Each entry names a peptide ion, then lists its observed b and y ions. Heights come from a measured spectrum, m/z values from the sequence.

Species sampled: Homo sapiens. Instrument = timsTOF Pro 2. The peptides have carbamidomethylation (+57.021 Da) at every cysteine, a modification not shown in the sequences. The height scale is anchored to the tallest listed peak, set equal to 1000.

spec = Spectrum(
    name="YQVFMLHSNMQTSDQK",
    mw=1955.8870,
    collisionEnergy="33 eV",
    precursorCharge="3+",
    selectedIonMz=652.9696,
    ms2=[(578.278,232,"y5"),(588.259,585,"y10^2"),(644.801,500,"y11^2"),(706.337,598,"y6"),(710.321,780,"y12^2"),(783.856,110,"y13^2"),(833.390,890,"y14^2"),(837.377,1000,"y7"),(951.420,439,"y8"),(1006.482,659,"b8"),(1175.511,463,"y10")]
)